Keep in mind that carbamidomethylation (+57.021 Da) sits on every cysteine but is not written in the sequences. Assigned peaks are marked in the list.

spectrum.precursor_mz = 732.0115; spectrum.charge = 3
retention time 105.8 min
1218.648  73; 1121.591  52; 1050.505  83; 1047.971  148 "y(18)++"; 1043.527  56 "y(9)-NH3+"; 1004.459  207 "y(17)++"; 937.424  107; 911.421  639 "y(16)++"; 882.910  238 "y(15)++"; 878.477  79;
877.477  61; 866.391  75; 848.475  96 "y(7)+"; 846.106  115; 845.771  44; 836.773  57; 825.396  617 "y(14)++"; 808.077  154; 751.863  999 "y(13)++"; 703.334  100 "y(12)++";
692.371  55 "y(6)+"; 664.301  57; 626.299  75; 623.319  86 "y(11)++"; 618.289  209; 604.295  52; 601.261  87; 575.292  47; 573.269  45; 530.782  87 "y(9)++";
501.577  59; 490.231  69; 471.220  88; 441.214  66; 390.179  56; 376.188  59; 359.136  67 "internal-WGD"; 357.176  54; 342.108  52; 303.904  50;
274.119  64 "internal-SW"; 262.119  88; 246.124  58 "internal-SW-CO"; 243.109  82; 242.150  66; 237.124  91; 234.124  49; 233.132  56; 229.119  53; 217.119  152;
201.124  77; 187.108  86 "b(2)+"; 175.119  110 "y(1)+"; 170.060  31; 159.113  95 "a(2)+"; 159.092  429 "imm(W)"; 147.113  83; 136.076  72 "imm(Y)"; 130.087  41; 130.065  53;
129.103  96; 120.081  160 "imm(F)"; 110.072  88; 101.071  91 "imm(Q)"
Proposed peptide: VSWGDFPCGQPDRPGVYTR, probability 0.99
Modified residues: only the fixed ones
Chemical formula: C97H140N28O29S
Calculated monoisotopic mass: 2193.0062 Da
Error: +3.0 ppm
Share of listed intensity explained: 59%
Bond coverage: 12 of 18
Protein: Kallikrein-13 (KLK13, Q9UKR3)
Residues: 232-250
Protein's organism: Homo sapiens
Neutral mass: 2193.013 Da
Stretches of unproven order: G9-Q10, P11-D12, P14-T18
Likely interfering peptide: TYM[Oxidation]LAFDVNDEK, charge 2, m/z 731.34; its peaks: y(1)+ (147.113), y(5)+ (604.295), y(7)+ (866.391), y(8)+ (937.424), y(9)+ (1050.505)

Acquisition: The sample was obtained from Homo sapiens. The sample: material: stimulated saliva; extract: LysC and trypsin digest; method: nano-LC C18 reversed phase, Q Exactive HF, top12 DDA HCD. Fragmentation method: HCD.